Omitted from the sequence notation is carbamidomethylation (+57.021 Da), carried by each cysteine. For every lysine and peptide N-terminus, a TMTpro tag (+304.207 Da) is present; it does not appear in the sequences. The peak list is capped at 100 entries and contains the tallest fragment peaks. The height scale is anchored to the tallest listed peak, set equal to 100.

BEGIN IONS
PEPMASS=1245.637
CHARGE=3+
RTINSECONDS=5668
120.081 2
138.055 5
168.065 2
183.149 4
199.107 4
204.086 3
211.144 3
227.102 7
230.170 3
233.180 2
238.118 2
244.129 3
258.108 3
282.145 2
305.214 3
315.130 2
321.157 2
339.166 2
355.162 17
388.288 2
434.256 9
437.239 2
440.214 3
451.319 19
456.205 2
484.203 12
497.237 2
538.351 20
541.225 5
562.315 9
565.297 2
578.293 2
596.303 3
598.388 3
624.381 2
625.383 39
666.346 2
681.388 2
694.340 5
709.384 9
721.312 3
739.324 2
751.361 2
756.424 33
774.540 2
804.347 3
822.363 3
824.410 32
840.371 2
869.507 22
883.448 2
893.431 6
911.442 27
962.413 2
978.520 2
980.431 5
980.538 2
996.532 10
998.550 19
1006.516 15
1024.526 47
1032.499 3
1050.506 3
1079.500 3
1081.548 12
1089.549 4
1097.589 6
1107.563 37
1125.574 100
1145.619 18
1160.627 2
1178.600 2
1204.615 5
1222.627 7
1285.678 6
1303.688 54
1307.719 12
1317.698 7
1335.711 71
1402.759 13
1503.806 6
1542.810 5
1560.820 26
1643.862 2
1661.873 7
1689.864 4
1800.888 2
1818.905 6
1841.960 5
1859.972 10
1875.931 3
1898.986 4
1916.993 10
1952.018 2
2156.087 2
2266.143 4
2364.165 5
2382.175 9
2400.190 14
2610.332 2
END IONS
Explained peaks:
* 451.32 = y(1) +K
* 538.35 = y(2) +S
* 625.38 = y(3) +S
* 756.42 = y(4) +M
* 869.51 = y(5) +L
* 998.55 = y(6) +E
* 1145.62 = y(7) +F
* 1303.69 = y(9) +GT
* 1402.76 = y(10) +V
* 1503.81 = y(11) +T
* 1560.82 = y(12) +G
* 1661.87 = y(13) +T
* 1859.97 = y(15) +PT
* 1916.99 = y(16) +G
* 2400.19 = y(20)
* 2610.33 = y(22) +PL
* 434.26 = b(1) +E
* 562.32 = b(2) +Q
* 709.38 = b(3) +F
* 824.41 = b(4) +D
* 911.44 = b(5) +S
* 1024.53 = b(6) +L
* 1125.57 = b(7) +T
* 1222.63 = b(8) +P
* 1335.71 = b(9) +L
* 1689.86 = b(12) +PEQ
* 1818.91 = b(13) +E
* 1875.93 = b(14) +G
* 980.54 = y(6)-18
* 1285.68 = y(9)-18
* 1542.81 = y(12)-18
* 1643.86 = y(13)-18
* 1841.96 = y(15)-18
* 1898.99 = y(16)-18
* 2156.09 = y(18)-18
* 2382.18 = y(20)-18
* 893.43 = b(5)-18
* 1006.52 = b(6)-18
* 1107.56 = b(7)-18
* 1204.62 = b(8)-18
* 1317.70 = b(9)-18
* 1800.89 = b(13)-18
* 681.39 = a(3)
* 883.45 = a(5)
* 996.53 = a(6)
* 1307.72 = a(9)
* 183.15 = int(PL-28)
* 199.11 = int(TP)
* 211.14 = int(PL)
* 227.10 = int(PE)
* 258.11 = int(EQ)
* 315.13 = int(QEG)
* 355.16 = int(PEQ)
* 437.24 = int(PLPE)
* 484.20 = int(PEQE)
* 541.23 = int(PEQEG)
* 565.30 = int(PLPEQ)
* 694.34 = int(PLPEQE)
* 120.08 = immonium F
* 305.21 = whole tag
Assignment: EQFDSLTPLPEQEGPTTGTVGTFELMSSK [very high, 99%]
Modified residues: only the fixed ones
Calculated monoisotopic mass: 3733.8894 Da
Explained intensity: 88%
Bond coverage: 24 of 28
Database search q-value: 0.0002
Protein: Rap guanine nucleotide exchange factor 4 (Rapgef4, Q9Z1C7)
Location: 171-199
Neutral mass: 3733.889 Da
Stretches of unproven order: P10-Q12, P15-T16, G21-T22

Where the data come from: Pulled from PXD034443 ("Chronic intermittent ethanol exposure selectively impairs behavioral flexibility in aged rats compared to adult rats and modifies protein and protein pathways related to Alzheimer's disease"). Derived from Rattus norvegicus. The sample: material: hippocampus; time: aged (70 weeks old at start); tmt mix: ethanol gavage and water gavage rats; fraction: 21. Digestion of the proteins employed trypsin. Measured on Q Exactive HF.